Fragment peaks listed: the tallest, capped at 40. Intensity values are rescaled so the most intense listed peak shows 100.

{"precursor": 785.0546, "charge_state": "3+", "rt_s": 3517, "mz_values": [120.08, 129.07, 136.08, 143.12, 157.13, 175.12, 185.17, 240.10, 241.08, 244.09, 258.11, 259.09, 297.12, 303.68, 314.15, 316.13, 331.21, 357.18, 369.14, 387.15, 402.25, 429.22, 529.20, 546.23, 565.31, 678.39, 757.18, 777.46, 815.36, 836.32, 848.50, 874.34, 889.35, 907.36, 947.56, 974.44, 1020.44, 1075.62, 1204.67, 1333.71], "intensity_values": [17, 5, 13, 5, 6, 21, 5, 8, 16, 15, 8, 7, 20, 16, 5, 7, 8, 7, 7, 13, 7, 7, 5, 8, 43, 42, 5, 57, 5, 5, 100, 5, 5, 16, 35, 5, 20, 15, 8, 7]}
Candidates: {"QGQYS(+27.99)PM(+15.99)AIEEQVAVIYAGVR": "70%", "none of these": "30%"}
Ion assignments:
129.07 → int. AG
136.08 → Y immonium
175.12 → y1
240.10 → int. EQ-H2O
241.08 → int. EE-H2O
258.11 → int. EQ
259.09 → int. EE
297.12 → b3-NH3
314.15 → b3
316.13 → int. PM(+15.99)A
331.21 → y3
357.18 → int. EQV
369.14 → int. EEQ-H2O
387.15 → int. EEQ
402.25 → y4
429.22 → int. PM(+15.99)AI
565.31 → y5
678.39 → y6
777.46 → y7
836.32 → b7
848.50 → y8
889.35 → b8-H2O
907.36 → b8
947.56 → y9
1020.44 → b9
1075.62 → y10
1204.67 → y11
1333.71 → y12

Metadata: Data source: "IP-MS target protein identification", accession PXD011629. Recorded for this sample: material: SDS-PAGE gel band of immunoprecipitate; treatment: immunoprecipitation with monoclonal antibody; extract: antibody pull-down, in-gel digest. Peptides were produced with trypsin as the protease. Frag. method: HCD.